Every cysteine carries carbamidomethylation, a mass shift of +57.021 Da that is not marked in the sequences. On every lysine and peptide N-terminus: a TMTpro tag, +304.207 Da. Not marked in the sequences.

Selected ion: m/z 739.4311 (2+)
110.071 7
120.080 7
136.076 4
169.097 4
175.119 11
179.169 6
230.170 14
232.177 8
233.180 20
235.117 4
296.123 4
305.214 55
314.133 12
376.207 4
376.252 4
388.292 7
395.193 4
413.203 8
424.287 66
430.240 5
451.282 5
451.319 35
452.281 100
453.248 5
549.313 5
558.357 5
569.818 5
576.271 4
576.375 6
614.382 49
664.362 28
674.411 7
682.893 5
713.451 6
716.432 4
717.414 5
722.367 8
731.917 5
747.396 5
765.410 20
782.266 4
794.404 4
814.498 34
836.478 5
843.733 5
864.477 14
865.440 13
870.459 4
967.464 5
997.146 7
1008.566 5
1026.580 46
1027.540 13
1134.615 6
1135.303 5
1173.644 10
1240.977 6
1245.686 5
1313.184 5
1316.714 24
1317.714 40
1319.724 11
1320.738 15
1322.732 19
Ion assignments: 452.281 b(1), 424.287 a(1), 305.214 intact tag, 614.382 y(2), 1026.580 y(6), 451.319 y(1), 814.498 y(4), 664.362 b(3), 765.410 b(4), 864.477 b(5), 1027.540 b(6), 314.133 internal PDT, 413.203 internal PDTV, 120.080 F immonium, 713.451 y(3), 836.478 a(5), 747.396 b(4)-H2O, 1008.566 y(6)-H2O, 296.123 internal PDT-H2O, 136.076 Y immonium
Best hit: FPDTVYK (probable)
Theoretical neutral mass: 1476.8474 Da | Precursor error: +0.2 ppm | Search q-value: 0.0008 | Protein: Dihydropyrimidinase-related protein 5 (DPYSL5, Q9BPU6) | Residues: 467-473 | Precursor neutral mass: 1476.848 Da | Specificity: one end was not made by the enzyme | Order not fixed by the main ion series: P2-D3

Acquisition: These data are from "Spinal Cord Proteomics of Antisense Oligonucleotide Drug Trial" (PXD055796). Material from Homo sapiens was analysed. Experimental condition: run type: fraction series; material: spinal cord tissue; extract: high-pH reversed-phase peptide fraction; fraction: 05. The digestion used trypsin. Instrument = Orbitrap Astral; fragmentation = HCD.